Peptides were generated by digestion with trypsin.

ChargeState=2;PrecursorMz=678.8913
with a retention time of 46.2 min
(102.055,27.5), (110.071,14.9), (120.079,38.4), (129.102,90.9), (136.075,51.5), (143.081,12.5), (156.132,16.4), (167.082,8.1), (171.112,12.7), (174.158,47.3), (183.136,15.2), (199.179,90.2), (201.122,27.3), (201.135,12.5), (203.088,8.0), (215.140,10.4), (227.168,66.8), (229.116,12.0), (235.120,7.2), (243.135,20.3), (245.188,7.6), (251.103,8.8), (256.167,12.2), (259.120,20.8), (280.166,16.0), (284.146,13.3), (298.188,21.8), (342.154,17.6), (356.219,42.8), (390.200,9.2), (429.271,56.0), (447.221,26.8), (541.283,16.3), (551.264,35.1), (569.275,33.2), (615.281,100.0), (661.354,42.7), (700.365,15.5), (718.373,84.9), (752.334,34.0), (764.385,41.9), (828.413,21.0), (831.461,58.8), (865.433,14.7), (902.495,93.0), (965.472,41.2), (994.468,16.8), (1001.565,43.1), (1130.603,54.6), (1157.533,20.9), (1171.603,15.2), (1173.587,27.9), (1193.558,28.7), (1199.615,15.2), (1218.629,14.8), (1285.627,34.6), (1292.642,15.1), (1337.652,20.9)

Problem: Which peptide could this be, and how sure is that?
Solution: LLEVALGTLGNEK - 99%

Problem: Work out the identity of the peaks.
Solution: 102.055 [immonium E], 129.102 [y1-H2O], 199.179 [a2], 356.219 [b3], 390.200 [y3], 447.221 [y4], 661.354 [y6], 700.365 [y7-H2O], 718.373 [y7], 831.461 [y8], 902.495 [y9], 1001.565 [y10], 1130.603 [y11]

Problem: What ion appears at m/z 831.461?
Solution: m/z: 831.461 | Ion: y8 | Description: the last 8 residues (LGTLGNEK), charge 1+

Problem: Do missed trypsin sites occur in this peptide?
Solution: None present.

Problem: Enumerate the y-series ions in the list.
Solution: y3, y4, y6, y7, y8, y9, y10 and y11.

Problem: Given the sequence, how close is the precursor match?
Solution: With a calculated m/z of 678.8903, the error comes to +1.5 ppm.